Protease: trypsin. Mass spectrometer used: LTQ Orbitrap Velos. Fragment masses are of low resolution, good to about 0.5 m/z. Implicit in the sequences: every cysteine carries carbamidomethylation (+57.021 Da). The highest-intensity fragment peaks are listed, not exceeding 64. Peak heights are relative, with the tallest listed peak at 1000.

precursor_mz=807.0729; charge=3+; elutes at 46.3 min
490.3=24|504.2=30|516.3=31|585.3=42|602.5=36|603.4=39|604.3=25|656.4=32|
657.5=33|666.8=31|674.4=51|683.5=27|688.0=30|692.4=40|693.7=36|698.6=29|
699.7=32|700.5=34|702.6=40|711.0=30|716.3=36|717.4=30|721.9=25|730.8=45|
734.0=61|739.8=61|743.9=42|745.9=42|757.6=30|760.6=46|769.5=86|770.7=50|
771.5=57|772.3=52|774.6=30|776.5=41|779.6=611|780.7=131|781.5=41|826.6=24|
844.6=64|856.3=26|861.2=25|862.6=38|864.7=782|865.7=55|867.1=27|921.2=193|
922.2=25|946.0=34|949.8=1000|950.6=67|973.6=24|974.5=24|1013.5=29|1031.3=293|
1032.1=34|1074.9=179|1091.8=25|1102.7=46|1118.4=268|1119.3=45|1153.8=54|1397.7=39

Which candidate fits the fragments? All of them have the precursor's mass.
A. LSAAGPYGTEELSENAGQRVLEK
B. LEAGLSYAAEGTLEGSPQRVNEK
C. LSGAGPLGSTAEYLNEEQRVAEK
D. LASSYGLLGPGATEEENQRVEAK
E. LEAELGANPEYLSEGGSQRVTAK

Select D (LASSYGLLGPGATEEENQRVEAK).

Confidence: 0.98
Ion assignments:
602.5: y(5)
692.4: b(7)
702.6: y(12)(2+)
769.5: y(22)(3+)
779.6: y(14)(2+)
826.6: y(7)-H2O
862.6: b(9)
864.7: y(16)(2+)
921.2: y(17)(2+)
949.8: y(18)(2+)
973.6: y(8)
1031.3: y(19)(2+)
1074.9: y(20)(2+)
1102.7: y(9)
1118.4: y(21)(2+)
1153.8: y(22)(2+)